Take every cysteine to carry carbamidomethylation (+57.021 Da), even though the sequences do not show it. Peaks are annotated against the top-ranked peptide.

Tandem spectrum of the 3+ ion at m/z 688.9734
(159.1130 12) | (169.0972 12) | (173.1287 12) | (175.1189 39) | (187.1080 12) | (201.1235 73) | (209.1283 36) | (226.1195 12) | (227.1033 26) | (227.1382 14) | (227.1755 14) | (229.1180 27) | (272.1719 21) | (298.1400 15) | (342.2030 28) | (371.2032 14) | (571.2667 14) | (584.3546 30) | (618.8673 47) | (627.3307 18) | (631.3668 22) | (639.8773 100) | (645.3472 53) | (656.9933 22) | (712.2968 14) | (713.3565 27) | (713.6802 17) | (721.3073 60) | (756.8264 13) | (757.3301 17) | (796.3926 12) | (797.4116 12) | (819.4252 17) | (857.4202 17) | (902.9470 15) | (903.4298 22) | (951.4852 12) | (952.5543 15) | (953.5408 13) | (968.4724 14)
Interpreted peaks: 371.2032 [y3 +HSK], 713.3565 [y7], 229.1180 [b2 +DI], 342.2030 [b3 +I], 721.3073 [y14-H3PO4 2+], 756.8264 [y15-H3PO4 2+], 201.1235 [a2], 298.1400 [int. APE], 757.3301 [y15-H3PO4 2+ isotope]
Candidate peptides:
1) DIILAPES[Phospho]CEGSPSSAHSK (50%)
2) DIILAPESCEGS[Phospho]PSSAHSK (40%)
These differ only in where the modification sits.
Neutral mass: 2063.898 Da

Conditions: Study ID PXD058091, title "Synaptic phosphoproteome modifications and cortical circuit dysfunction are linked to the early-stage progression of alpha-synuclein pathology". Sample source (organism): Mus musculus. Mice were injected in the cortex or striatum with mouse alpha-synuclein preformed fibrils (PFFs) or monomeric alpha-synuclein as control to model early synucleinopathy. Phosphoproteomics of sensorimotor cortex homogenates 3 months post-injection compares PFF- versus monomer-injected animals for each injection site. Sample details: strain: C57; material: sensorimotor cortex homogenate; treatment: alpha-synuclein preformed fibrils; time: 3 months post-injection; extract: phosphopeptide enrichment (PolyMAC). Protease for the digest: trypsin. The spectra come from Orbitrap Fusion Lumos, and fragmentation was by HCD.